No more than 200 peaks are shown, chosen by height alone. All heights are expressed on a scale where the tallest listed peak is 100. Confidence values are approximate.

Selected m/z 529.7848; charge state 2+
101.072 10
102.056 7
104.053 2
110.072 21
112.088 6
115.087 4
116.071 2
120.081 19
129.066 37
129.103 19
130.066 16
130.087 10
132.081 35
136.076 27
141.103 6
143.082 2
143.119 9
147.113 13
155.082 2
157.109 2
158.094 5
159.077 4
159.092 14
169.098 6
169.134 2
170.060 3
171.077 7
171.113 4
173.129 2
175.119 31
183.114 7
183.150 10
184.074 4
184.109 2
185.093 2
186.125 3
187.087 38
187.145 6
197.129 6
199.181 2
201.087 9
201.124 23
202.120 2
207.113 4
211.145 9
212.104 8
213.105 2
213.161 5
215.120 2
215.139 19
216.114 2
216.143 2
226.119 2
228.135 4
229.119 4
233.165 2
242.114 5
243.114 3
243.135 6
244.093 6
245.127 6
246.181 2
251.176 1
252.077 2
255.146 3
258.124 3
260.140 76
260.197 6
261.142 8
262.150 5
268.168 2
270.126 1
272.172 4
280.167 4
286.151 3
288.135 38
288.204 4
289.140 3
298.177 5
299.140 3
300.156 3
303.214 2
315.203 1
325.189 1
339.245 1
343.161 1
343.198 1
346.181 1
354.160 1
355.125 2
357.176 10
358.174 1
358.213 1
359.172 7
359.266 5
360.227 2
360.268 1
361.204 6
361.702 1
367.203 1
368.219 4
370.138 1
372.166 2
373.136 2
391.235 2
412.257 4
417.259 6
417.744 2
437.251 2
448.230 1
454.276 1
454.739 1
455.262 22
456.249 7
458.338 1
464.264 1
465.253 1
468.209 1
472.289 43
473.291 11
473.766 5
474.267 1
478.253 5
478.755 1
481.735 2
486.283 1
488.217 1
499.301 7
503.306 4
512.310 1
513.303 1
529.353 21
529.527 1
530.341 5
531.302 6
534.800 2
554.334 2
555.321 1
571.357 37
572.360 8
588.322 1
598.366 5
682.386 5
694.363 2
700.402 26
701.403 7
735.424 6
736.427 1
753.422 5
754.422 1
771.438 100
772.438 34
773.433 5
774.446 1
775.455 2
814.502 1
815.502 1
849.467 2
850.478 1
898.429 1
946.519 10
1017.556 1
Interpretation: TWAEVPLSR
Confidence in the match: 0.99
Alternatives: none close
Modifications: none
Share of listed intensity explained: 50%
Protein: MHD domain-containing protein (NCU04427, Q7RZ47)
Protein's organism: Neurospora crassa
Precursor neutral mass: 1057.555 Da
Residues whose order the peaks leave open: T1-W2, P6-L7
Assignments:
102.06 → immonium E
112.09 → immonium R-NH3
157.11 → y_1-H2O
158.09 → y_1-NH3
159.09 → immonium W
169.13 → int VP-CO
173.13 → int LS-CO
175.12 → y_1
183.11 → int LS-H2O
183.15 → int PL-CO
197.13 → int VP
201.09 → int AE
201.12 → int LS
211.15 → int PL
228.14 → y_4-NH3 2+
229.12 → int EV
245.13 → y_2-NH3
258.12 → int WA
260.14 → a_2
261.14 → a_2 isotope
262.15 → y_2
270.13 → b_2-H2O
280.17 → int PLS-H2O
288.14 → b_2
289.14 → b_2 isotope
298.18 → int PLS
300.16 → int AEV
358.21 → y_3-NH3
359.17 → b_3
454.28 → y_4-H2O
455.26 → y_4-NH3
472.29 → y_4
473.29 → y_4 isotope
488.22 → b_4
554.33 → y_5-NH3
571.36 → y_5
572.36 → y_5 isotope
682.39 → y_6-H2O
700.40 → y_6
701.40 → y_6 isotope
753.42 → y_7-H2O
754.42 → y_7-H2O isotope
771.44 → y_7
772.44 → y_7 isotope

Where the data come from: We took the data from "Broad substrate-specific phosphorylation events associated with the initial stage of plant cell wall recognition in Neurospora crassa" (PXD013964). The sample comes from Neurospora crassa. Conditions of this sample: strain: FGSC 2489; genotype: wild type; medium: Vogel's salts, pre-grown on 2% sucrose; treatment: D-xylose; dose: 2 mM; time: 2 minute. Protease for the digest: trypsin. The instrument used was Q Exactive.